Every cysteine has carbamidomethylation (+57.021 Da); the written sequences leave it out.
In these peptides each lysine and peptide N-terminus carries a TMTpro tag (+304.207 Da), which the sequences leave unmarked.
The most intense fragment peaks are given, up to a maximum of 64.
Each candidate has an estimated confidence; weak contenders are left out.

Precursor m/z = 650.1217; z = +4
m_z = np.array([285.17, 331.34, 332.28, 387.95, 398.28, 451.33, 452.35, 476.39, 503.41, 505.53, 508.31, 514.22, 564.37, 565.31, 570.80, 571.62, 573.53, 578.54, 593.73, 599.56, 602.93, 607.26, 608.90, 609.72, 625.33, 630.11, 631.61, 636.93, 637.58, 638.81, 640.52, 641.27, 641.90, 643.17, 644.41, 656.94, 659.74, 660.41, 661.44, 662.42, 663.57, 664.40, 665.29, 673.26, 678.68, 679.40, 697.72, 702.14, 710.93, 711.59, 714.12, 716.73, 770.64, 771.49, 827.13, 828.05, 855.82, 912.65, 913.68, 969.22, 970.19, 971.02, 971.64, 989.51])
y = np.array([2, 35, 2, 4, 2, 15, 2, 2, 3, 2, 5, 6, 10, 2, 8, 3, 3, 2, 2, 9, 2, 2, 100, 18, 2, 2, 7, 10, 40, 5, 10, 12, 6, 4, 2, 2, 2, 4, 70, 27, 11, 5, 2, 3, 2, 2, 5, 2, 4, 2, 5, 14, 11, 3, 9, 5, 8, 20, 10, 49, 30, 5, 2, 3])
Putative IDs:
* TEEFHGHAVNLLGNLPLK	99%
Calculated mass: 2596.4623 Da | Mass error: -1.8 ppm | Explained intensity: 57% | Cleavages seen: 7 of 17 | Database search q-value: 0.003
Annotated peaks:
331.34  y3²⁺
451.33  y1
452.35  y1 13C
564.37  y2
565.31  y2 13C
570.80  b13³⁺
608.90  b14³⁺
661.44  y3
662.42  y3 13C
716.73  b17³⁺
770.64  b11²⁺
827.13  b12²⁺
855.82  b13²⁺
912.65  b14²⁺
969.22  b15²⁺

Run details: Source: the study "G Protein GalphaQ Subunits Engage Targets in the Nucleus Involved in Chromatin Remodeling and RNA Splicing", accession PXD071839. The sample material stems from Homo sapiens. Conditions of this sample: strain: HEK293A; material: cells; extract: streptavidin pulldown of biotinylated proteins; multiplexed conditions: Galphaq(Q209L)-TurboID, Galphaq(wild type)-TurboID, TurboID-CaaX control. The protease here was trypsin. Instrument: Orbitrap Fusion, CID. Fragment m/z values are accurate only to about 0.5.